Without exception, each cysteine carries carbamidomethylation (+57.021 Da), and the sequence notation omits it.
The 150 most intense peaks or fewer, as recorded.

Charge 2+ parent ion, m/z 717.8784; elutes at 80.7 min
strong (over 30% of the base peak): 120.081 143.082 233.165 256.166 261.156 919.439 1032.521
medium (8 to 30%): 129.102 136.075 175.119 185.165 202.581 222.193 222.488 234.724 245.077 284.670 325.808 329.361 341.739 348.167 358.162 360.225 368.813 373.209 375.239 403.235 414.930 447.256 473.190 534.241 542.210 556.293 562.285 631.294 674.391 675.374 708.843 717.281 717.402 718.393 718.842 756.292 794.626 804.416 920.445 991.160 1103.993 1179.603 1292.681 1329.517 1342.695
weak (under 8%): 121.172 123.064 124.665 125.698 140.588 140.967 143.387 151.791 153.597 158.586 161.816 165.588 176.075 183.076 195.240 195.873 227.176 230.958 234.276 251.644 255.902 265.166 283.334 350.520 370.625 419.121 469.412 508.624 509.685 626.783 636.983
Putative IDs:
1. [Carbamyl]-VIFIDELDSVGGK	99%
Molecular formula: C64H103N15O22 | Monoisotopic mass: 1433.7402 Da | Mass error: +1.4 ppm | Bonds covered: 10 of 12 | Precursor neutral mass: 1433.742 Da | Residues the ladder does not order: G11-K13
Ions assigned: 120.081 [imm(F)] | 129.102 [y(1)-H2O] | 143.082 [b(1)] | 245.077 [int(DE)] | 256.166 [b(2)] | 261.156 [y(3)] | 358.162 [int(IDE)] | 360.225 [y(4)] | 375.239 [a(3)] | 403.235 [b(3)] | 447.256 [y(5)] | 473.190 [int(DELD)] | 562.285 [y(6)] | 675.374 [y(7)] | 804.416 [y(8)] | 919.439 [y(9)] | 920.445 [y(9) isotope] | 1032.521 [y(10)] | 1179.603 [y(11)] | 1292.681 [y(12)]

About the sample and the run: The sample is from Homo sapiens. Conditions of this sample: clinical group: histologically normal; time: adult; material: monocytes; extract: basic reversed-phase peptide fractionation; method: basic reversed-phase fractionation, LTQ Orbitrap Elite; fraction: 14. Ions fragmented via HCD.